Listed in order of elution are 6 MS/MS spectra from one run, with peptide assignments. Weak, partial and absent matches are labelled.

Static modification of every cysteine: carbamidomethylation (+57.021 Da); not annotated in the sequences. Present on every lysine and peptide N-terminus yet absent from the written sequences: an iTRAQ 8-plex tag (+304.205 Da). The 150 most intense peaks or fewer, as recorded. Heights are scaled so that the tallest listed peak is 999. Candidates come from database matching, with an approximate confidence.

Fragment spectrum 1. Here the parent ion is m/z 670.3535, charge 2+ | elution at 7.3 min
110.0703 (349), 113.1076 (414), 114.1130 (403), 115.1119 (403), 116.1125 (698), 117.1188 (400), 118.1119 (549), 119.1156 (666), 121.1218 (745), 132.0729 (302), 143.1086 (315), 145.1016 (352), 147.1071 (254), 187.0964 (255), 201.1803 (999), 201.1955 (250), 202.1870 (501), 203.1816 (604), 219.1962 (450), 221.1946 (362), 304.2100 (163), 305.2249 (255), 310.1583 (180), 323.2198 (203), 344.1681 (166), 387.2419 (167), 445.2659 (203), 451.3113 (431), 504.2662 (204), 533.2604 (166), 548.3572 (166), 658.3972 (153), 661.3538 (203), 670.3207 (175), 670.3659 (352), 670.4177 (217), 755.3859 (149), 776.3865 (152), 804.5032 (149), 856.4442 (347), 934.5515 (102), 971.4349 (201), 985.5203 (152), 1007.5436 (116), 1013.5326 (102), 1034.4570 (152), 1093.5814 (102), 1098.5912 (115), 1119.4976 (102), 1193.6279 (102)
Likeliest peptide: unassigned
Neutral mass: 1338.692 Da

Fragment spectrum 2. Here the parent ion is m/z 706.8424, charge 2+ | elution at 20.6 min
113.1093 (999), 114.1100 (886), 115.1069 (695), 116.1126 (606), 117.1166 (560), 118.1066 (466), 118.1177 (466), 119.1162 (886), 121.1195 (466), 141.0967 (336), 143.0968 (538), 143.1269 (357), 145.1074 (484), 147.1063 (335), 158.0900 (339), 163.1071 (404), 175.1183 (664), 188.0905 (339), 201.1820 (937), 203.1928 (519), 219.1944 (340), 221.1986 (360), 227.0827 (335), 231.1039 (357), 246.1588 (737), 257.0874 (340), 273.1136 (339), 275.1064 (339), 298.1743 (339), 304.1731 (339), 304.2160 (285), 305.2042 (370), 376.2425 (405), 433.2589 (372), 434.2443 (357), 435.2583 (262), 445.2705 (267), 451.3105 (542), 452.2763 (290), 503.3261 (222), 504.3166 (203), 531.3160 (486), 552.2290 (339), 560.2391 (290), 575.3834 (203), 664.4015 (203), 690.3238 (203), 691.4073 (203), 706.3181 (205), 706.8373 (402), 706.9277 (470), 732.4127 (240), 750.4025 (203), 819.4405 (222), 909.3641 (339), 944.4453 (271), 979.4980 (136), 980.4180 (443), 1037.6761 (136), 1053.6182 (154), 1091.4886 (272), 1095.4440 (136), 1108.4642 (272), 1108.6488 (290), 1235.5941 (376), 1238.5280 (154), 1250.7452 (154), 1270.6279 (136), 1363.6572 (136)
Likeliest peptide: QAVEEMMDR [75%]
Neutral mass: 1411.670 Da
Fragment annotation: reporter ion 113.1093 | reporter ion 114.1100 | reporter ion 119.1162 | reporter ion 115.1069 | y1+ 175.1183 | reporter ion 116.1126 | reporter ion 117.1166 | reporter ion 118.1066 | reporter ion 118.1177 | reporter ion 121.1195 | y8+ 980.4180 | y1-NH3+ 158.0900 | y2-NH3+ 273.1136 | y4+ 552.2290 | y7+ 909.3641 | b4+ 732.4127 | b2+ 504.3166 | a3+ 575.3834

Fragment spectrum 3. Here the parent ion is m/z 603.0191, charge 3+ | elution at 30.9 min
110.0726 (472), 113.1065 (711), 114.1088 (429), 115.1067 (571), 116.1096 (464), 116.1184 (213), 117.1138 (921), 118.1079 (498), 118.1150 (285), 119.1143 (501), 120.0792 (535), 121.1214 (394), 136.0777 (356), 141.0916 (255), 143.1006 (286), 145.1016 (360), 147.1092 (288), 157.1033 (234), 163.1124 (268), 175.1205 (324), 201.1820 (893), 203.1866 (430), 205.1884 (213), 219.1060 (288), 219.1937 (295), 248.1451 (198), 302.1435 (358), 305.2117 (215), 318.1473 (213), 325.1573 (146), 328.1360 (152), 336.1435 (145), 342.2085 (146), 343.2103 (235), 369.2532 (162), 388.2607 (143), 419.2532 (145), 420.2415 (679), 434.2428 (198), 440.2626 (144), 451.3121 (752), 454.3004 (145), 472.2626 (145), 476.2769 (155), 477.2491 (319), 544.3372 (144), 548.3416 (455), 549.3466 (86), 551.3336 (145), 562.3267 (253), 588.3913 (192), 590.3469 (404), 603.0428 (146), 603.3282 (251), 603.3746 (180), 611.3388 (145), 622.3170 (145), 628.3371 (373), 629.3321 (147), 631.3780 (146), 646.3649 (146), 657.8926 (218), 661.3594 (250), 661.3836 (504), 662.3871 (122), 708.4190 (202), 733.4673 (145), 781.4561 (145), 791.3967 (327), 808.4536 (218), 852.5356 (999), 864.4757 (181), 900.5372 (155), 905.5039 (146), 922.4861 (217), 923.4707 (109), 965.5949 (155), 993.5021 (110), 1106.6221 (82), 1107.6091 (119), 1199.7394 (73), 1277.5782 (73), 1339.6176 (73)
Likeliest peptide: DGLAFNALIHK [85%]
Precursor error: -14.3 ppm; Neutral mass: 1806.035 Da
Fragment annotation: reporter ion 117.1138 | reporter ion 113.1065 | b1+ 420.2415 | reporter ion 115.1067 | b4+ 661.3836 | reporter ion 119.1143 | reporter ion 118.1079 | immonium H 110.0726 | reporter ion 116.1096 | reporter ion 114.1088 | b3+ 590.3469 | reporter ion 121.1214 | reporter ion 118.1150 | b5+ 808.4536 | cleaved tag 305.2117 | reporter ion 116.1184 | b4+ isotope 662.3871 | b8+ 1106.6221

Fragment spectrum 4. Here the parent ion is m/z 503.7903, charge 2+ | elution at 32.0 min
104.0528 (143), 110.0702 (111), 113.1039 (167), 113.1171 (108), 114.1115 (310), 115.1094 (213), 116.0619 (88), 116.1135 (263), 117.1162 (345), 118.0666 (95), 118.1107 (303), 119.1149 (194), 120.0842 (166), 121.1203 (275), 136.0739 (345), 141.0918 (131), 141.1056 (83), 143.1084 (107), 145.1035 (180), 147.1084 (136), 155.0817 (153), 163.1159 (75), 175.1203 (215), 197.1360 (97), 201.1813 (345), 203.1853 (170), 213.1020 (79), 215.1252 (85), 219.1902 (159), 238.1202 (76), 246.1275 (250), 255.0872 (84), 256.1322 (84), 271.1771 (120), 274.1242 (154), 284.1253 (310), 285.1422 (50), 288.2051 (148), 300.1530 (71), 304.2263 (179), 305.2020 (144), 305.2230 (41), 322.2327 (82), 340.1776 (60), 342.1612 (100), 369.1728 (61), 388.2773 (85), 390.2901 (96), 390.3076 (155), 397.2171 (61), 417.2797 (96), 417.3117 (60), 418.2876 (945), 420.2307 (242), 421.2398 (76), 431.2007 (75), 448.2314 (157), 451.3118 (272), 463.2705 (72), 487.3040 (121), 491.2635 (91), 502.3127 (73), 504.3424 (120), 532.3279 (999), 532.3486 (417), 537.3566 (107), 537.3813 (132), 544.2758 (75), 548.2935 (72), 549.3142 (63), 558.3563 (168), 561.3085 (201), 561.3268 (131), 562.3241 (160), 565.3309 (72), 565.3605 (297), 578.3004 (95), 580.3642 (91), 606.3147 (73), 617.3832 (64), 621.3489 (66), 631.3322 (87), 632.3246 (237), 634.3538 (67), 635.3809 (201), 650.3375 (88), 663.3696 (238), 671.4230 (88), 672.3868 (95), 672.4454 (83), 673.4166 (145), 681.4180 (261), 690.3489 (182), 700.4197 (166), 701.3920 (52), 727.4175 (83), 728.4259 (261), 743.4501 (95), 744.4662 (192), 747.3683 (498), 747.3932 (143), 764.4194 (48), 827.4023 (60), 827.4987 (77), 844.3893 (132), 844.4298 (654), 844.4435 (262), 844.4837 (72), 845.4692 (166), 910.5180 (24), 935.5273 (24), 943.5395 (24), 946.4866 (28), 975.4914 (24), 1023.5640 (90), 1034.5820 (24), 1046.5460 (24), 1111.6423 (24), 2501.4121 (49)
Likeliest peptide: unassigned
Neutral mass: 1005.566 Da

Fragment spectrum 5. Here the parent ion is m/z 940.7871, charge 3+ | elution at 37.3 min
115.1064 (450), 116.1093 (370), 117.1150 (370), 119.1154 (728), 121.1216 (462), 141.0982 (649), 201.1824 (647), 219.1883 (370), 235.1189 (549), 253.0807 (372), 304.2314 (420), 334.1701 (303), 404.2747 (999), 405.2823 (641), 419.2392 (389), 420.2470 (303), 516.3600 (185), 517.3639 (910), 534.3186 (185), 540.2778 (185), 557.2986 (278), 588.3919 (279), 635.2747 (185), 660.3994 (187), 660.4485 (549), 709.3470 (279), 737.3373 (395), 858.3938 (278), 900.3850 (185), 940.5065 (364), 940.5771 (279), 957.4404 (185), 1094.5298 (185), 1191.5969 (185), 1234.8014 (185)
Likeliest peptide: DGMEYPFIGEGEPHVDGEPGDLR [60%]
Neutral mass: 2819.339 Da
Fragment annotation: reporter ion 119.1154 | reporter ion 121.1216 | reporter ion 115.1064 | b4+ 737.3373 | reporter ion 116.1093 | reporter ion 117.1150 | a4+ 709.3470 | y5+ 557.2986 | y8+ 858.3938 | y5-NH3+ 540.2778 | y10+ 1094.5298 | y11+ 1191.5969

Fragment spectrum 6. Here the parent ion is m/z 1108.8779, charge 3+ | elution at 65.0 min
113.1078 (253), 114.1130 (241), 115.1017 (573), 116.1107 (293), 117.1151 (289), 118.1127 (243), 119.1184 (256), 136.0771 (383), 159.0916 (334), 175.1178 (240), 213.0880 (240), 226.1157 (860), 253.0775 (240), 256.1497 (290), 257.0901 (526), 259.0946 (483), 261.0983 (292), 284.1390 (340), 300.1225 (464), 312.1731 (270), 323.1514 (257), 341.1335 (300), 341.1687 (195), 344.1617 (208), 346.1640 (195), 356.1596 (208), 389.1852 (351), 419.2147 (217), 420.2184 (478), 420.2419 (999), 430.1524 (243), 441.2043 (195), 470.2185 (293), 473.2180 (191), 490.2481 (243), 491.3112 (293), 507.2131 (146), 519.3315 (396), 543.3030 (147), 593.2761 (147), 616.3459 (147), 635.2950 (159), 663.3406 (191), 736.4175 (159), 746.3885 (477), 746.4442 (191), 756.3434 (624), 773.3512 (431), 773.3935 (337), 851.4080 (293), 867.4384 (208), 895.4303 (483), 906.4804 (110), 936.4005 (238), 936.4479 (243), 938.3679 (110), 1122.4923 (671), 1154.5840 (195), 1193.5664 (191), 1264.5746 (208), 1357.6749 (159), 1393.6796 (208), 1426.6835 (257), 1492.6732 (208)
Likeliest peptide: DVSGTMPDSYSPQYVEAAWYPWWER [60%]
Neutral mass: 3323.612 Da
Fragment annotation: b1+ 420.2419 | y5-NH3+ 756.3434 | reporter ion 115.1017 | b5-H2O+ 746.3885 | int(PDS) 300.1225 | immonium Y 136.0771 | int(PQY) 389.1852 | immonium W 159.0916 | reporter ion 116.1107 | int(PWW) 470.2185 | a2+ 491.3112 | reporter ion 117.1151 | reporter ion 119.1184 | reporter ion 113.1078 | reporter ion 118.1127 | y3+ 490.2481 | y6+ 936.4479 | reporter ion 114.1130 | y1+ 175.1178 | y9+ 1264.5746 | y11+ 1492.6732 | y3-NH3+ 473.2180 | y8+ 1193.5664

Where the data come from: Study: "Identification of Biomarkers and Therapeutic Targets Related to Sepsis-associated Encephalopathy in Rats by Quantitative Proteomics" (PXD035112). organism=Rattus norvegicus. The study looks for brain proteins altered in sepsis-associated encephalopathy in a rat model. Rats got cecal ligation and puncture (CLP) or sham surgery, whole brains were taken 24 h later, and pooled brain lysates from both groups were compared by isobaric-labelled quantitative proteomics. Recorded for this sample: strain: Sprague-Dawley; material: whole brain tissue; time: 24 h after surgery; mixed groups: cecal ligation and puncture sepsis and sham surgery. Enzyme: trypsin. The peptides were measured on TripleTOF 5600.